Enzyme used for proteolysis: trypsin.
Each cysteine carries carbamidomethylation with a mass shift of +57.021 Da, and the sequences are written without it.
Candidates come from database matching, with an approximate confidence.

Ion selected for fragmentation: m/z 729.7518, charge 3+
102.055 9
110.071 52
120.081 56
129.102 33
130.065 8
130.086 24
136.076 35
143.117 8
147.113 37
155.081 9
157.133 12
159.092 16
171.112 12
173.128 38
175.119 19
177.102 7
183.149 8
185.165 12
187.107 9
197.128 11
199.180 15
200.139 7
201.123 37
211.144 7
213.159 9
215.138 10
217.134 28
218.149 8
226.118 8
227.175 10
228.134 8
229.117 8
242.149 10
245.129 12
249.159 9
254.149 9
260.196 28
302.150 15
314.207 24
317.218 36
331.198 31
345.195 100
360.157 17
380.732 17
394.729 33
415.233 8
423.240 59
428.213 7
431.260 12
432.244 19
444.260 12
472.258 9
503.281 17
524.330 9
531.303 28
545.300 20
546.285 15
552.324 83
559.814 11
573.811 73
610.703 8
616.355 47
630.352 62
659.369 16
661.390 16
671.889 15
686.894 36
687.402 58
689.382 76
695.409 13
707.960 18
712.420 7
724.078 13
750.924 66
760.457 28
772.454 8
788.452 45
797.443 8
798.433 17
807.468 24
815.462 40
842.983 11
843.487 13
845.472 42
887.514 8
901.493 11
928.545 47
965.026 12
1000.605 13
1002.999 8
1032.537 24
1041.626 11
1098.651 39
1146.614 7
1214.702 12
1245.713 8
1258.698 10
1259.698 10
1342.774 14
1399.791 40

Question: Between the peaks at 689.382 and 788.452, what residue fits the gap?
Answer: That is a gap of 99.070, so it matches valine (V) (residue mass 99.068).

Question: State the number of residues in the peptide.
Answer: The peptide has 21 residues.

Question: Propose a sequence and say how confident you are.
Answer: RLGPQHVGPFGLLQLAADGIK (firm)

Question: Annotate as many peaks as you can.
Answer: {"147.113": "y1", "260.196": "y2", "317.218": "y3", "432.244": "y4", "503.281": "y5", "687.402": "y7", "815.462": "y8", "928.545": "y9", "1041.626": "y10", "1098.651": "y11", "1245.713": "y12", "1342.774": "y13", "671.889": "y13^2+", "1399.791": "y14", "552.324": "b5", "689.382": "b6", "345.195": "b6^2+", "788.452": "b7", "394.729": "b7^2+", "845.472": "b8", "423.240": "b8^2+", "545.300": "b10^2+", "1146.614": "b11", "573.811": "b11^2+", "1259.698": "b12", "630.352": "b12^2+", "686.894": "b13^2+", "750.924": "b14^2+", "807.468": "b15^2+", "842.983": "b16^2+", "129.102": "y1-H2O", "130.086": "y1-NH3", "797.443": "y8-H2O", "798.433": "y8-NH3", "524.330": "a5", "661.390": "a6", "760.457": "a7", "724.078": "precursor-NH3^3+", "143.117": "int(LG-CO)", "155.081": "int(GP)", "171.112": "int(LG)", "199.180": "int(LL-CO)", "217.134": "int(PF-CO)", "226.118": "int(PQ)", "227.175": "int(LL)", "242.149": "int(LQ)", "245.129": "int(PF)", "254.149": "int(VGP)", "302.150": "int(GPF)", "415.233": "int(PFGL)", "110.071": "imm. H", "120.081": "imm. F", "843.487": "b16^2+ M+1"}